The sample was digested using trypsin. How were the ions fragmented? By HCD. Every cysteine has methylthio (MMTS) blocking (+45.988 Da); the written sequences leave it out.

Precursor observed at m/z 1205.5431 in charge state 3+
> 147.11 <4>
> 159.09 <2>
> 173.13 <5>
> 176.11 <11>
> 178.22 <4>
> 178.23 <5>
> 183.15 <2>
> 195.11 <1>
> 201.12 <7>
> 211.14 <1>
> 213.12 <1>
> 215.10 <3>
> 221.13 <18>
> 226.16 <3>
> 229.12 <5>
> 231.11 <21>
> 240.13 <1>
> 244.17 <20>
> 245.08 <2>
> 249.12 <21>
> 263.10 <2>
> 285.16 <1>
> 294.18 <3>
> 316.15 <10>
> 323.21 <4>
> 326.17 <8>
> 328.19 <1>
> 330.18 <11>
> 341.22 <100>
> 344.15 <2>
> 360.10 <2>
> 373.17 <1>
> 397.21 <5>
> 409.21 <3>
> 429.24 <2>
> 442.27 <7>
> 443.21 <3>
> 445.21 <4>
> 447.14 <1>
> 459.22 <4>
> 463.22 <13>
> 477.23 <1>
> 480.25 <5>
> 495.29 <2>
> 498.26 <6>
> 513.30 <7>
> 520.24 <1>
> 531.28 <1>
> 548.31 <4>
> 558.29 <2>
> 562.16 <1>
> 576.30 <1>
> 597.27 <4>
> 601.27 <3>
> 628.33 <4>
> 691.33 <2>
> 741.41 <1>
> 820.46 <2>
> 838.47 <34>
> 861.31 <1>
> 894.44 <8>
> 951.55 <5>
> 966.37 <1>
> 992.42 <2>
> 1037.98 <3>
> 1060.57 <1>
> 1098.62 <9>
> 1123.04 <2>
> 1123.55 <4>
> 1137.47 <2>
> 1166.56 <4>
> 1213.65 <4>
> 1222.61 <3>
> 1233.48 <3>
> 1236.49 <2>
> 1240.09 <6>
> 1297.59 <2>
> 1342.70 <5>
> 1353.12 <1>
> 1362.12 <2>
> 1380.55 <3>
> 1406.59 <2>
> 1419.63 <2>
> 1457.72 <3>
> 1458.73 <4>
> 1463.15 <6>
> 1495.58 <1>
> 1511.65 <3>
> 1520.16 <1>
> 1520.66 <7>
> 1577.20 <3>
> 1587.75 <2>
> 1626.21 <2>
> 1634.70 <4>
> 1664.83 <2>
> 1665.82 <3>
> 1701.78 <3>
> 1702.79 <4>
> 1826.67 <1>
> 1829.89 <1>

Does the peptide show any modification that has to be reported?
No, none to report.

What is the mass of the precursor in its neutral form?
Subtract 1.00728 from the m/z and multiply the result by 3: 3613.607 Da.

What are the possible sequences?
FTVDLDSDEDFSGLDEKDEDEDFLPLDATPPK (prob. 99%)

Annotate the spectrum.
{"341.22": "y3+", "838.47": "y8+", "231.11": "b2-H2O+", "249.12": "b2+", "244.17": "y2+", "221.13": "a2+", "463.22": "b4+", "330.18": "b3-H2O+", "316.15": "int TVD", "1098.62": "y10+", "326.17": "int PLD", "442.27": "y4+", "513.30": "y5+", "201.12": "int TV", "498.26": "int PLDAT", "397.21": "int PLDA", "951.55": "y9+", "173.13": "int TV-CO", "229.12": "int DL", "1342.70": "y12+", "548.31": "a5+", "147.11": "y1+", "628.33": "y6+", "323.21": "y3-H2O+", "1458.73": "y13+ M+1", "445.21": "b4-H2O+", "1702.79": "y15+ M+1", "1213.65": "y11+", "443.21": "int VDLD", "1457.72": "y13+", "226.16": "y2-H2O+", "215.10": "int VD", "1511.65": "y27-NH3++", "1701.78": "y15+", "558.29": "b5-H2O+", "344.15": "int DLD", "1137.47": "b10+", "360.10": "int DED", "183.15": "int LP-CO", "245.08": "int DE", "263.10": "int DF", "691.33": "b6+", "820.46": "y8-H2O+", "495.29": "y5-H2O+", "429.24": "int TVDL", "328.19": "int VDL", "195.11": "int PP", "741.41": "y7+", "373.17": "int DEK", "576.30": "b5+", "211.14": "int LP", "447.14": "int DSDE", "1829.89": "y16+", "1520.16": "y27++", "213.12": "y4-NH3++"}

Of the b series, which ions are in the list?
b2, b4, b5, b6 and b10.

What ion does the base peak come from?
m/z 341.22 = y3+; the last 3 residues (PPK), charge 1+.

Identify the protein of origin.
DNA topoisomerase 2-alpha (Top2a, Q01320), residues 1322 to 1353.

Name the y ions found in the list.
y1, y2, y3, y4, y5, y6, y7, y8, y9, y10, y11, y12, y13, y15, y16 and y27.